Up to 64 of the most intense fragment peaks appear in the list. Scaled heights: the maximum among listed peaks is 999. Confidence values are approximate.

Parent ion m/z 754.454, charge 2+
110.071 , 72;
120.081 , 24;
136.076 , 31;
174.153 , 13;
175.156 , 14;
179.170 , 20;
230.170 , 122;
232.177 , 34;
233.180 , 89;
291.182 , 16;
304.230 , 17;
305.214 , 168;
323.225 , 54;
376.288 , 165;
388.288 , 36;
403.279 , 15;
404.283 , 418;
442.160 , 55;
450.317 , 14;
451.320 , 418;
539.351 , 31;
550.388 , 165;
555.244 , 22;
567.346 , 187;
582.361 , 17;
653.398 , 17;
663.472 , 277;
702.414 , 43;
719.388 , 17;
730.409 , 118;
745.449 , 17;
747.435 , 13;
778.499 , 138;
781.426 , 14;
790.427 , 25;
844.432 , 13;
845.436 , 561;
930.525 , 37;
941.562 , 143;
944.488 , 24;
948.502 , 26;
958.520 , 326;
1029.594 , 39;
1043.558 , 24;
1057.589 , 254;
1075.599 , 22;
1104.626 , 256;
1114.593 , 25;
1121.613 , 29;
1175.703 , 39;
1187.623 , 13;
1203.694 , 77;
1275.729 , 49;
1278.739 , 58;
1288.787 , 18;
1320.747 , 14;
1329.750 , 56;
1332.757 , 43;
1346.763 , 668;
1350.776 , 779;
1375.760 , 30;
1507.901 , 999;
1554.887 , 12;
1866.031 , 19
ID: (tmtpro)-VYYDLVK(tmtpro)
Chance of being right: 0.99
PTMs: a TMTpro tag on the N-terminus and a TMTpro tag on K7 | Molecular formula: C60[13C]14H116N10[15N]4O18 | Calculated mass: 1506.8943 Da | Bonds covered: 6 of 6 | Protein: 2-oxoglutarate dehydrogenase-like, mitochondrial (Ogdhl, D3ZQD3) | Observed mass: 1506.893 Da | Residues whose order the peaks leave open: none
What each peak is: p (1507.90); b4 (845.44); b1 (404.28); y1 (451.32); b5 (958.52); y3 (663.47); y6 (1104.63); b6 (1057.59); b2 (567.35); whole tag (305.21); a1 (376.29); y2 (550.39); y5 (941.56); y4 (778.50); b3 (730.41); int YYD (442.16); a3 (702.41); a6 (1029.59); a5 (930.53); a2 (539.35); Imm-Y (136.08); int YYDL (555.24); p-H2O²⁺ (745.45)

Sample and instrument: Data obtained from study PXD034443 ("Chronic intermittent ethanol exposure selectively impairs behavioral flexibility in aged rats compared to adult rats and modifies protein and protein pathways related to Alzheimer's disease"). Species sampled: Rattus norvegicus. Sample details: material: hippocampus; time: aged (70 weeks old at start); tmt mix: ethanol gavage and water gavage rats; fraction: 10. Digestion enzyme: trypsin. The instrument was Q Exactive HF.